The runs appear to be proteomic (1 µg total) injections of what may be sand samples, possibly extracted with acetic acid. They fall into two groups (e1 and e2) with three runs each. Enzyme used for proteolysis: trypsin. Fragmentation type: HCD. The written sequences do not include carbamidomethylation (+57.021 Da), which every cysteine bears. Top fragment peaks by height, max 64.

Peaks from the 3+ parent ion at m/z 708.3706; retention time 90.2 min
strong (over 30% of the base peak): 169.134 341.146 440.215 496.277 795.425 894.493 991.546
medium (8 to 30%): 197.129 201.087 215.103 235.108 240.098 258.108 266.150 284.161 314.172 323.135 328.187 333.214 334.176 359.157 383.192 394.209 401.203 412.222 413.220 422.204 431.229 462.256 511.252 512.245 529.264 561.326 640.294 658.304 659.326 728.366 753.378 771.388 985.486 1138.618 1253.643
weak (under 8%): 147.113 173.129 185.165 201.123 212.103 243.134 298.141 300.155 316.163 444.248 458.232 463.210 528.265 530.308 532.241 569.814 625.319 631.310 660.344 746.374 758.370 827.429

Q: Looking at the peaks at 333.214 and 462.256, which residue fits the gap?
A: Taking the difference yields 129.042, in agreement with glutamate (E), residue mass 129.043.

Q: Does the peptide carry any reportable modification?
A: Negative.

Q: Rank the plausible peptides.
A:
#1 EQTVAELVDFPVSFVESVK - confident

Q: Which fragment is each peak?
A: y1 (147.11), int(PV-CO) (169.13), int(TV-CO) (173.13), int(PV) (197.13), int(AE) (201.09), int(TV) (201.12), int(VD) (215.10), int(SF) (235.11), b2-H2O (240.10), int(EL) (243.13), b2 (258.11), int(PVS-H2O) (266.15), int(PVS) (284.16), int(VAE) (300.16), int(AEL) (314.17), int(VSF-H2O) (316.16), int(LVD) (328.19), y3 (333.21), int(VSF) (334.18), b3-H2O (341.15), b3 (359.16), int(TVAE) (401.20), int(FPVS) (431.23), b4-H2O (440.22), y4-H2O (444.25), y4 (462.26), y9++ (496.28), b5-H2O (511.25), b5 (529.26), y5 (561.33), y10++ (569.81), b6-H2O (640.29), b6 (658.30), b7-H2O (753.38), b7 (771.39), y7 (795.43), y8 (894.49), b9 (985.49), y9 (991.55), y10 (1138.62), y11 (1253.64)

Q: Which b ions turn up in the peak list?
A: b2, b3, b5, b6, b7 and b9.

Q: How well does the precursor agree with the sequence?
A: Against the calculated m/z of 708.3684, the error is +3.1 ppm.